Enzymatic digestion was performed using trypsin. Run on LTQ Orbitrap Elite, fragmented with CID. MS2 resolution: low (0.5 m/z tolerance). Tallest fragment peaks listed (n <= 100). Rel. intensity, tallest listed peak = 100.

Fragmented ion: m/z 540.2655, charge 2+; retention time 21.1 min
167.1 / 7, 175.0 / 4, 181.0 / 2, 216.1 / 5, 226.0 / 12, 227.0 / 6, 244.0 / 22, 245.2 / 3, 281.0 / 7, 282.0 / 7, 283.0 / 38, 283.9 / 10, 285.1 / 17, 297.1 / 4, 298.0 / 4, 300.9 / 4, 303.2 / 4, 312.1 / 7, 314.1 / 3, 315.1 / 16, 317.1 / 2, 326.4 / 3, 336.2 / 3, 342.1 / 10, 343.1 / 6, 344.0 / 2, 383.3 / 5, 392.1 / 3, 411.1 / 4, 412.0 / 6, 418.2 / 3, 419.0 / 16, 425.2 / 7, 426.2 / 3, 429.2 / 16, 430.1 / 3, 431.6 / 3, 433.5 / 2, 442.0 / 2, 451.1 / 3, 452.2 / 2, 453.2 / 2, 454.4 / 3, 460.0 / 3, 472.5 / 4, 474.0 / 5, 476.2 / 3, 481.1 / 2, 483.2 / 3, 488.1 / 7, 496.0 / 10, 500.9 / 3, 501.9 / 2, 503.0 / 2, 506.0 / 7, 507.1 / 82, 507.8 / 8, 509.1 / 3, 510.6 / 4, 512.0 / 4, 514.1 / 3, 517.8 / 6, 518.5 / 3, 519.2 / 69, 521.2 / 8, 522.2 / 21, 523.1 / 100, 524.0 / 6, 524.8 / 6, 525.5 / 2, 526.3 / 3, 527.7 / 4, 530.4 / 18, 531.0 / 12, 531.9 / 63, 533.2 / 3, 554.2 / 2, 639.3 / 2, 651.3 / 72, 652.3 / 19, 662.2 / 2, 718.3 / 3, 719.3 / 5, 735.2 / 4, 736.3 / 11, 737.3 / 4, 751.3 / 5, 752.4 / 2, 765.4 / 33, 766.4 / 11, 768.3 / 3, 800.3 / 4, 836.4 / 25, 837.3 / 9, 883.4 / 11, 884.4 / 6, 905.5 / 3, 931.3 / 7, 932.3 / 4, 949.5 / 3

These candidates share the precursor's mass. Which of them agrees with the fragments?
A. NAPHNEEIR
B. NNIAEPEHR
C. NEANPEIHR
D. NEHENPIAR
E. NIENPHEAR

Option C.

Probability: 0.99
Explained peaks: y5 651.3; y6 765.4; y7 836.4; b2 244.0; y5 isotope 652.3; y7++ 419.0; b3 315.1; b4 429.2; precursor-H2O++ 531.0; b2-H2O 226.0; y6 isotope 766.4; y7 isotope 837.3; y3 425.2; y2 312.1; b7-NH3 751.3; a2 216.1; b3-NH3 298.0; y1 175.0; b3-H2O 297.1; b4-H2O 411.1; b7 768.3; b4 isotope 430.1; b5-NH3 509.1; b7-NH3 isotope 752.4; y4 554.2